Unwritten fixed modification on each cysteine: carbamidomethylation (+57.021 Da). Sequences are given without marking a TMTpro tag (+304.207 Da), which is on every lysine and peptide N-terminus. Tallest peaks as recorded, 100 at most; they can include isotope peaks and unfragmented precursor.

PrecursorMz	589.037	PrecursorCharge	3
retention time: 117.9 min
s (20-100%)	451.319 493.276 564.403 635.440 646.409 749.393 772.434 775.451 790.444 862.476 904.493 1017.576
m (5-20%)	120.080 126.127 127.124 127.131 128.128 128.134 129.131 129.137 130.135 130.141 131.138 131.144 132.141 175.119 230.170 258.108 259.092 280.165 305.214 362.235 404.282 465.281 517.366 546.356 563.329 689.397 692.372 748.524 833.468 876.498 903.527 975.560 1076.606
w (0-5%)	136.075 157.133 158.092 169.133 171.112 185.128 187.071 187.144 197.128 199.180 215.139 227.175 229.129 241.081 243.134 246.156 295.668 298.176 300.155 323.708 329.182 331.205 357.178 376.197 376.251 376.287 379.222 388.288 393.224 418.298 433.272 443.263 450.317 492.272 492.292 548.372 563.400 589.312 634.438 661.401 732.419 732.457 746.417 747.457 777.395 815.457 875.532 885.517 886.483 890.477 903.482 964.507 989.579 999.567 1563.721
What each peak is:
mz,ion
451.319,y1
564.403,y2
635.440,y3
748.524,y4
404.282,b1
517.366,b2
646.409,b3
775.451,b4
904.493,b5
1017.576,b6
886.483,b5-H2O
999.567,b6-H2O
376.287,a1
747.457,a4
876.498,a5
989.579,a6
157.133,int. LA-CO
185.128,int. LA
199.180,int. LL-CO
215.139,int. LE-CO
227.175,int. LL
241.081,int. EE-H2O
243.134,int. LE
259.092,int. EE
305.214,cleaved tag
126.127,reporter
127.124,reporter
127.131,reporter
128.128,reporter
128.134,reporter
129.131,reporter
129.137,reporter
130.135,reporter
130.141,reporter
131.138,reporter
131.144,reporter
132.141,reporter
Call: VLEEELLALK (prob. 99%)
Calculated monoisotopic mass: 1764.0894 Da | Intensity explained: 55% | Protein: 3-hydroxyisobutyryl-CoA hydrolase, mitochondrial (Hibch, Q8QZS1) | Species: Mus musculus | Neutral mass: 1764.089 Da | Order not shown by the fragments: none

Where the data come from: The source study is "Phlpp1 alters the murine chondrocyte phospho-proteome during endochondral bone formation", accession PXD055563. Biological source: Mus musculus. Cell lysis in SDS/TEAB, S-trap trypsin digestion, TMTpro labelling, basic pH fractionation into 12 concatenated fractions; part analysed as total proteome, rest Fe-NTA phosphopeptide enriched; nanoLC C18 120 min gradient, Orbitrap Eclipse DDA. Conditions of this sample: material: chondrocytes; extract: total protein (unenriched); fraction: 04. Protease used: trypsin.